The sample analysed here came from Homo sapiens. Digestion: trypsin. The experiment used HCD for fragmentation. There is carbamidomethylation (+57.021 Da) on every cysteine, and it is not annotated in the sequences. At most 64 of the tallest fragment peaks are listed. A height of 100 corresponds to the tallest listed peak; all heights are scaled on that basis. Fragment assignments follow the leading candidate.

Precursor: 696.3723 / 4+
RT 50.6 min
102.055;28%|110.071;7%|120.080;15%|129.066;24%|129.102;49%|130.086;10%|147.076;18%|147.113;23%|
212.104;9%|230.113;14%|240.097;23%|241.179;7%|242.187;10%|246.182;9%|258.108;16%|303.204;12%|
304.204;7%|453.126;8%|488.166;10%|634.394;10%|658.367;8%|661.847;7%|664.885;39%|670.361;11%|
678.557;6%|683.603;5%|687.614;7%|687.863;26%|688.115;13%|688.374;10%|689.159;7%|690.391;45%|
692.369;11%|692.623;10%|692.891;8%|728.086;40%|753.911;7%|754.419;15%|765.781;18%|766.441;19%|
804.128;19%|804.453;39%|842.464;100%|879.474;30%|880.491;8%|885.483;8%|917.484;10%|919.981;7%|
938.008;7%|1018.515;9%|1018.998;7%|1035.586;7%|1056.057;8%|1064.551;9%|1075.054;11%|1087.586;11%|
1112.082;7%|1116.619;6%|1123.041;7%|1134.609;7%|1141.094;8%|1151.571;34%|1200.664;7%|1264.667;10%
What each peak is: 147.113 is y1+ +K; 246.182 is y2+ +V; 303.204 is y3+ +G; 634.394 is y6+ +FAI; 690.391 is y19+++; 728.086 is y20+++ +I; 765.781 is y21+++ +I; 804.128 is y22+++ +D; 842.464 is y23+++ +D; 258.108 is b2+ +[+42.0106]-SQ; 488.166 is b4+ +DD; 1151.571 is b10+; 1018.515 is b18++; 1075.054 is b19++ +L; 879.474 is b24+++; 129.102 is y1-H2O+; 130.086 is y1-NH3+; 240.097 is b2-H2O+; 102.055 is a1+; 230.113 is a2+; 120.080 is F immonium
Best hit: [+42.0106]-SQDDIIPPSRNLRESGVELFAIGVK, 99%
Modifications: acetylation on the N-terminus | Elemental formula: C122H200N34O40 | Calculated monoisotopic mass: 2781.4661 Da | Explained intensity: 53% | Bonds covered: 11 of 24 | From protein: Collagen alpha-1(XIV) chain (COL14A1, Q05707) | Position in protein: 271-295 | Species: Homo sapiens | Measured neutral mass: 2781.460 Da